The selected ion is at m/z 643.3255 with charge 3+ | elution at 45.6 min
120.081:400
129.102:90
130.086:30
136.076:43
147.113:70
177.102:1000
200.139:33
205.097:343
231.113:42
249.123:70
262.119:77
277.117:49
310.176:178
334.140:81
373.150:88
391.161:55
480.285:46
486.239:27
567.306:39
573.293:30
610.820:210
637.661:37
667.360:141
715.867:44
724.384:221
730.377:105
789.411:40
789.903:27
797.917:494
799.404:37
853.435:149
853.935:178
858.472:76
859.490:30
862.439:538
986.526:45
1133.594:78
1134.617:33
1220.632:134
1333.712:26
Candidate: GFEFNLSFQKSYGIYK
Estimated confidence: 99%
Competing matches: -
Modified residues: none | Share of listed intensity explained: 95% | Bonds covered: 12 of 15 | Precursor neutral mass: 1926.955 Da
Ions assigned:
120.081:400 "Imm-F"
129.102:90 "y1-18"
130.086:30 "y1-17"
136.076:43 "Imm-Y"
147.113:70 "y1"
177.102:1000 "a2"
200.139:33 "n/a"
205.097:343 "b2"
231.113:42 "n/a"
249.123:70 "int. FE-28"
262.119:77 "int. FN"
277.117:49 "int. FE"
310.176:178 "y2"
334.140:81 "b3"
373.150:88 "int. EFN-18"
391.161:55 "int. EFN"
480.285:46 "y4"
486.239:27 "n/a"
567.306:39 "y9^2"
573.293:30 "n/a"
610.820:210 "y10^2"
637.661:37 "n/a"
667.360:141 "y11^2"
715.867:44 "y12-17^2"
724.384:221 "y12^2"
730.377:105 "y6"
789.411:40 "y13-17^2"
789.903:27 "n/a"
797.917:494 "y13^2"
799.404:37 "n/a"
853.435:149 "y14-18^2"
853.935:178 "y14-18^2 M+1"
858.472:76 "y7"
859.490:30 "n/a"
862.439:538 "y14^2"
986.526:45 "y8"
1133.594:78 "y9"
1134.617:33 "n/a"
1220.632:134 "y10"
1333.712:26 "y11"

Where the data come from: Conditions of this sample: run type: standard. Precursor fragmentation: HCD. Sample: chemically synthesised peptides.